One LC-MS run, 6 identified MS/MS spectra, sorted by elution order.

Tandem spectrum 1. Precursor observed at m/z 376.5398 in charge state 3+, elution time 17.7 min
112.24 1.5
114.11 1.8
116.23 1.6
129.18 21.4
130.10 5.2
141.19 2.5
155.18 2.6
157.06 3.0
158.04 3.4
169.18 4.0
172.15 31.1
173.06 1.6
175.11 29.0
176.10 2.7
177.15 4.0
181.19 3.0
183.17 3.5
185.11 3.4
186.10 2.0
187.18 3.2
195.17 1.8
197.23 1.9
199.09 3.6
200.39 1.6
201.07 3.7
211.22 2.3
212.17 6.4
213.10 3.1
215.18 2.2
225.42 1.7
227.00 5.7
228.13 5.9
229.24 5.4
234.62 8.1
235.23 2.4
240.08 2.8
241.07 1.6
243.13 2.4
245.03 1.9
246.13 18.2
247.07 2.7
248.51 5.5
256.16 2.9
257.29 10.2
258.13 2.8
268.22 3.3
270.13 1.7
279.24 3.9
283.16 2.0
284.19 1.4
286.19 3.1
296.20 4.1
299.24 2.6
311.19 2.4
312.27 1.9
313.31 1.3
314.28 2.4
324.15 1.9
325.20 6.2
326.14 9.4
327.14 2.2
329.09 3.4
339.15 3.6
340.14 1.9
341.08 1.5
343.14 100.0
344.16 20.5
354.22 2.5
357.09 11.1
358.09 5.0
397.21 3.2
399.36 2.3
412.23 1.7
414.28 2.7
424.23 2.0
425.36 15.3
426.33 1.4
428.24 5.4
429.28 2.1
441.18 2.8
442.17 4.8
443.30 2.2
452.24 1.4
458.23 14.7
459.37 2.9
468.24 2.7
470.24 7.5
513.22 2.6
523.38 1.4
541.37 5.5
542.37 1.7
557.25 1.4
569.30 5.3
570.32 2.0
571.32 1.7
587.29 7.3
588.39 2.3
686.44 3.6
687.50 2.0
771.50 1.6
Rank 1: VKEALEDPAR (prob. 99%)
Modified residues: none
Calculated monoisotopic mass: 1126.5982 Da
Error: -0.6 ppm
Peak assignments: 343.14 y3 | 172.15 y3^2 | 175.11 y1 | 246.13 y2 | 458.23 y4 | 357.09 b3 | 326.14 y3-NH3 | 587.29 y5 | 325.20 y3-H2O | 541.37 b5 | 428.24 b4 | 339.15 b3-H2O | 459.37 y4+i | 588.39 y5+i | 429.28 b4+i | 542.37 b5+i

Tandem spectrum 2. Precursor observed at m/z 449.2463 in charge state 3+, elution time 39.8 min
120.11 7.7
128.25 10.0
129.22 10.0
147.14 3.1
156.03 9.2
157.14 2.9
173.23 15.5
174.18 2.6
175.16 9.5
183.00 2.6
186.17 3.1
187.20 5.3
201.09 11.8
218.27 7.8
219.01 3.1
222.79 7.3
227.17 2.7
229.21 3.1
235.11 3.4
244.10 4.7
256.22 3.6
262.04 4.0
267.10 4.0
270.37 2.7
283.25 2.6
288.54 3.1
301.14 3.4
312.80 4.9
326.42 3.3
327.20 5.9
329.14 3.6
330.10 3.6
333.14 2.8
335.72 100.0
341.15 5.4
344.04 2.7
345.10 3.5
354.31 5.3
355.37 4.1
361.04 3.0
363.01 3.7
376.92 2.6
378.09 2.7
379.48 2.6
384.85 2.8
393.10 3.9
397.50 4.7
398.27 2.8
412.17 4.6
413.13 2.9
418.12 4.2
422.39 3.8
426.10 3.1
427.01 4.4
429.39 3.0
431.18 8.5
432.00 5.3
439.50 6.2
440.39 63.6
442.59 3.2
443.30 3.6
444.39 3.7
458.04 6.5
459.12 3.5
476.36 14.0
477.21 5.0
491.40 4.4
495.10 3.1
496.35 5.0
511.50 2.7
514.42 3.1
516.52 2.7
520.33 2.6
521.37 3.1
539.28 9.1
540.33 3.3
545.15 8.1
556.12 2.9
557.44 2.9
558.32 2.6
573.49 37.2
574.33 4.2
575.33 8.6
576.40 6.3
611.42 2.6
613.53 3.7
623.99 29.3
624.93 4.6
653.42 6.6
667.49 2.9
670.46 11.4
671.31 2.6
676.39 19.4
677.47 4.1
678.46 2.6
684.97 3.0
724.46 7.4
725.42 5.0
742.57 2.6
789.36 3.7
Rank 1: VTGGFVDPELRR (prob. 99%)
Modified residues: none
Calculated monoisotopic mass: 1344.7150 Da
Error: +1.5 ppm
Peak assignments: 335.72 y5^2 | 573.49 y4 or y10^2 | 623.99 y11^2 | 676.39 b7 | 173.23 a2 | 201.09 b2 | 670.46 y5 | 175.16 y1 | 545.15 y9^2 | 120.11 immonium F | 677.47 b7+i | 444.39 y3 | 671.31 y5+i

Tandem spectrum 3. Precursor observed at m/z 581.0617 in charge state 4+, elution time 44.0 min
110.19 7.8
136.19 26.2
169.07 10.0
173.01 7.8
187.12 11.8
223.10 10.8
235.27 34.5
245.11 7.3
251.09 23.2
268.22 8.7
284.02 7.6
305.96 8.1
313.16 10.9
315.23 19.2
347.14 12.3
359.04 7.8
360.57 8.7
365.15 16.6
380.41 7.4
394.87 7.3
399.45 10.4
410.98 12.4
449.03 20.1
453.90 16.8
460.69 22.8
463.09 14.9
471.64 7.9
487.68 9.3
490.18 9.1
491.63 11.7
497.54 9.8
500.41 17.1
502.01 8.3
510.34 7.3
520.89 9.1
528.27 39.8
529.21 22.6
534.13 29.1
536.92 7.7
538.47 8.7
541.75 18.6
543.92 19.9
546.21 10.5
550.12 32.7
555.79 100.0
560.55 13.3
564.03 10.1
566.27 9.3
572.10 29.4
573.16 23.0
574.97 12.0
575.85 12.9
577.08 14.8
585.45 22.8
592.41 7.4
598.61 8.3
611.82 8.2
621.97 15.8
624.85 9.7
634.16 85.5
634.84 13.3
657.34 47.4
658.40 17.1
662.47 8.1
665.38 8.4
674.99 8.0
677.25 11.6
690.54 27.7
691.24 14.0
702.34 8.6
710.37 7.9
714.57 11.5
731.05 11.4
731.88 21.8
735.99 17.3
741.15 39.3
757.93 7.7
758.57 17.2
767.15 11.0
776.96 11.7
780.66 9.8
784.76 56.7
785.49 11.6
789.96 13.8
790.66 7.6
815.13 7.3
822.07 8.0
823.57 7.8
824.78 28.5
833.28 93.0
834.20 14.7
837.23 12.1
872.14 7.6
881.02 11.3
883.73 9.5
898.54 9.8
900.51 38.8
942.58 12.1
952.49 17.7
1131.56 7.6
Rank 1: HINYEPSTLAEGLREAPKPAK (prob. 99%)
Modified residues: none
Calculated monoisotopic mass: 2320.2175 Da
Error: +0.1 ppm
Peak assignments: 555.79 y16^3 | 833.28 y16^2 | 634.16 y12^2 | 784.76 y15^2 | 657.34 b5 | 741.15 y14^2 | 534.13 y10^2 | 690.54 y13^2 | 136.19 immonium Y | 251.09 b2 | 449.03 y8^2 | 315.23 y3 | 658.40 b5+i | 365.15 b3 | 942.58 b8 | 223.10 a2 | 564.03 b10^2 | 598.61 y11^2 | 471.64 b8^2 | 510.34 b4-H2O

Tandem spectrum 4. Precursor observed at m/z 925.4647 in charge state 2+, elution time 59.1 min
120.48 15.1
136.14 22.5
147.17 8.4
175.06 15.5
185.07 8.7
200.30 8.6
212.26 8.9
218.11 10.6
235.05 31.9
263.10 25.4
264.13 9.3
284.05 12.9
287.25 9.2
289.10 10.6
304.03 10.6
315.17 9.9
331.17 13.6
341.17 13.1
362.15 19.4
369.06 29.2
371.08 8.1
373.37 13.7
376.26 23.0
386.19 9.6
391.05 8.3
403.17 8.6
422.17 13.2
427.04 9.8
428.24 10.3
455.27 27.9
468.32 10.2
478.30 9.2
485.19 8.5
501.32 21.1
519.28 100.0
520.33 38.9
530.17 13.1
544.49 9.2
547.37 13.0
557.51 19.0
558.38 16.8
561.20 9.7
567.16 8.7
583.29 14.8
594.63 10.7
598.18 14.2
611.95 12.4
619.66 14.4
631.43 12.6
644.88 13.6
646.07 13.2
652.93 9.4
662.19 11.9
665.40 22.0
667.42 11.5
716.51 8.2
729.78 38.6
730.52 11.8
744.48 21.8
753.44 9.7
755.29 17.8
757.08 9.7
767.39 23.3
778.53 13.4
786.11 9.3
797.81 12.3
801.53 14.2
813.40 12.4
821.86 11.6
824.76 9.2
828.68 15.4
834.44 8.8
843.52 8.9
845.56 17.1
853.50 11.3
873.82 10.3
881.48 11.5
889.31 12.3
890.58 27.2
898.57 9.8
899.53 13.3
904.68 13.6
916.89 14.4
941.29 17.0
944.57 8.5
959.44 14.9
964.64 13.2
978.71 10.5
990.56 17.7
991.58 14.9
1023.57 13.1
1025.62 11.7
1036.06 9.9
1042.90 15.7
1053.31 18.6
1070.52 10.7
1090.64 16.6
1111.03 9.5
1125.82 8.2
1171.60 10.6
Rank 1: YVLANEAVTC[Carbamidomethyl]PIPGM[Oxidation]AK (prob. 99%)
Modified residues: carbamidomethylation on C10 and oxidation on M15
Calculated monoisotopic mass: 1848.9114 Da
Error: +1.9 ppm
Peak assignments: 519.28 y5 | 520.33 y5+i | 729.78 y7 | 235.05 a2 | 263.10 b2 | 376.26 b3 | 744.48 b7-NH3 | 501.32 y5-H2O | 990.56 y9 | 422.17 y4 | 889.31 y8 | 218.11 y2 | 561.20 b5 | 147.17 y1

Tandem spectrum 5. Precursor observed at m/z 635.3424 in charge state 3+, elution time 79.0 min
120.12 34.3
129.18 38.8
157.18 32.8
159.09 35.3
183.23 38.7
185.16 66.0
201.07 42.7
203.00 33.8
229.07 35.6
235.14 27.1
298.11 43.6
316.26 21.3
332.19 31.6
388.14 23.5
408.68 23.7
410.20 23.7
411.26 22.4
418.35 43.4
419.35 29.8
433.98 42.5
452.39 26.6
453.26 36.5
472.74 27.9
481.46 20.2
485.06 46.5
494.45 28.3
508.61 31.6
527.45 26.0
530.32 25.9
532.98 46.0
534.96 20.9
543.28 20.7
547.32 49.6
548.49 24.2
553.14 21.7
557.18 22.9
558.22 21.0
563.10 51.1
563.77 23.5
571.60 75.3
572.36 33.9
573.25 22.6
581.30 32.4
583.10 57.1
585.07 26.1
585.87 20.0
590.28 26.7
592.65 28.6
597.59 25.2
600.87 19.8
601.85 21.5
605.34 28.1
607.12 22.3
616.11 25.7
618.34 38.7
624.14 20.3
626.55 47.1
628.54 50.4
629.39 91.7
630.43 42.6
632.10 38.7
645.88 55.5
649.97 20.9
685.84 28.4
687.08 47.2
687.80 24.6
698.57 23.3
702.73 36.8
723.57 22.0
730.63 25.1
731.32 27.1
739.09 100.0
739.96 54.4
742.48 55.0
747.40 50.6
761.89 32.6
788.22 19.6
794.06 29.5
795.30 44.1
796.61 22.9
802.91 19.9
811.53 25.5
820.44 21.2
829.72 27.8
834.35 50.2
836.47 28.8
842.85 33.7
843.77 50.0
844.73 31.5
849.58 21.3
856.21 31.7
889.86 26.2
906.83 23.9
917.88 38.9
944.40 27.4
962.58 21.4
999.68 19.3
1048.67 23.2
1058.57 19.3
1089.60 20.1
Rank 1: LALLTPYGLGASEAEATAR (prob. 99%)
Modified residues: none
Calculated monoisotopic mass: 1903.0051 Da
Error: +0.1 ppm
Peak assignments: 629.39 parent-H2O^3 | 185.16 b2 | 747.40 y7 | 834.35 y8 | 547.32 y5 | 418.35 y4 | 618.34 y6 | 453.26 y9^2 | 157.18 a2 or y1-H2O | 530.32 y5-NH3 | 811.53 b8-H2O | 548.49 y5+i | 962.58 y10 | 999.68 b10 | 1058.57 y11-NH3

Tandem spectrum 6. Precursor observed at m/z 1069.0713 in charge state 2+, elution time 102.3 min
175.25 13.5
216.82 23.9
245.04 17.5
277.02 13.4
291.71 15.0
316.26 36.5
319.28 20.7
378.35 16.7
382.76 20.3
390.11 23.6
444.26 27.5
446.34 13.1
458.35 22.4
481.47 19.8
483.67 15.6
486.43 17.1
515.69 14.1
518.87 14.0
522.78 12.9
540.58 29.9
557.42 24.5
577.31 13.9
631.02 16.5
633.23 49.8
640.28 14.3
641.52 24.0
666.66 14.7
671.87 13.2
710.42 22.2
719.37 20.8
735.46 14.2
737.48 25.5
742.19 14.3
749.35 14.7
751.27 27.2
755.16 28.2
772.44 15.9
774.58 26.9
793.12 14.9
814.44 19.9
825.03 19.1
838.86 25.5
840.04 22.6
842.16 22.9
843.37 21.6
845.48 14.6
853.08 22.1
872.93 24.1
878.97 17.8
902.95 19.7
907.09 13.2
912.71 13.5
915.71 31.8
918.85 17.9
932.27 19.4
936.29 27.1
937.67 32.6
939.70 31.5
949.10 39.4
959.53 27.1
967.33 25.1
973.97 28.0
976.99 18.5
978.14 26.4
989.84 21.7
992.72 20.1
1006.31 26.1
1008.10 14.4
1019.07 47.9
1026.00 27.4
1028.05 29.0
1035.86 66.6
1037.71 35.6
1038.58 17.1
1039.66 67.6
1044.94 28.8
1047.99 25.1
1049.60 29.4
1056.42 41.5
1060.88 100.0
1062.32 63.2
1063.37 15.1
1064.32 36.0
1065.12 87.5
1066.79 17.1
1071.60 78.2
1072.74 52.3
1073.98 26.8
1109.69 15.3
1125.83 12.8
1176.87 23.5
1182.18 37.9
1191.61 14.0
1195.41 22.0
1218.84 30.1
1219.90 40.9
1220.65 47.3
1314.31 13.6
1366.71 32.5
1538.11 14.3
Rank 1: LGAPFATNFFGVTPDLVATAK (prob. 90%)
Modified residues: none
Calculated monoisotopic mass: 2136.1255 Da
Error: +1.2 ppm
Peak assignments: 1071.60 y11 | 1072.74 y11+i | 915.71 y9 | 1218.84 y12 | 1049.60 b10-NH3 | 557.42 b6 | 458.35 a5 | 319.28 y3 | 814.44 y8 | 1066.79 b10 | 486.43 b5 | 772.44 b8

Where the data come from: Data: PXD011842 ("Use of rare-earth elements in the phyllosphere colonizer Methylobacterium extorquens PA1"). The biological source of the sample is Methylorubrum extorquens PA1. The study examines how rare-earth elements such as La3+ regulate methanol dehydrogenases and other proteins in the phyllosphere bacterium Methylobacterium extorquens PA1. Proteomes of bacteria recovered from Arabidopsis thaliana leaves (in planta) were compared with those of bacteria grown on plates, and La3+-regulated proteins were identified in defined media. Proteolytic enzyme: trypsin. Instrument used: Orbitrap Fusion. Fragmentation used: HCD. MS2 resolution: low (0.5 m/z tolerance).